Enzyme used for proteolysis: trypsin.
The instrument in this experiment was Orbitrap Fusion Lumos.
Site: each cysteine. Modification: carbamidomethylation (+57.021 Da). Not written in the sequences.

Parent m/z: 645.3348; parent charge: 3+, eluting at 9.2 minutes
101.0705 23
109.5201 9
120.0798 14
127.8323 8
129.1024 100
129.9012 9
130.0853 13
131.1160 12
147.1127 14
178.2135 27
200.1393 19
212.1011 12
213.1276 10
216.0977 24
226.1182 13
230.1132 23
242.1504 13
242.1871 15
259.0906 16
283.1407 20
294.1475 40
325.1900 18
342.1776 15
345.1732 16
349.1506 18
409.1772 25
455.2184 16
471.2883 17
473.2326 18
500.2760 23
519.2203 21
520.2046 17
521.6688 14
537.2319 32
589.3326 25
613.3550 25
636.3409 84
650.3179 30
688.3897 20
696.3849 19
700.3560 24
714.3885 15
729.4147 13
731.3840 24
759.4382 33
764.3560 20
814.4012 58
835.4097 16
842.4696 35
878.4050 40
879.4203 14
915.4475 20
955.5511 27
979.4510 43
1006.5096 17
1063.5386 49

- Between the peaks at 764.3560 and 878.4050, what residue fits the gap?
  Observed difference: 114.0490. Matching residue: asparagine (N). Residue mass: 114.0429.

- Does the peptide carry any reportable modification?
  Yes, list oxidation on M15.

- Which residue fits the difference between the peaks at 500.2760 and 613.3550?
  Gap: 113.0790 | Match: leucine or isoleucine (L/I) | Residue mass: 113.0841

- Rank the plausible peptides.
  * LKEEITQLTNNLQDM[Oxidation]K: secure, 99%

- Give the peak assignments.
  101.0705 immonium Q; 129.1024 y1-H2O; 130.0853 y1-NH3; 147.1127 y1; 242.1871 b2; 294.1475 y2; 342.1776 int NNL; 409.1772 y3; 473.2326 y4-CH4SO; 500.2760 b4; 519.2203 y4-H2O; 520.2046 y4-NH3; 537.2319 y4; 613.3550 b5; 650.3179 y5; 696.3849 b6-H2O; 764.3560 y6; 814.4012 y7-CH4SO; 842.4696 b7; 878.4050 y7; 915.4475 y8-CH4SO; 955.5511 b8; 979.4510 y8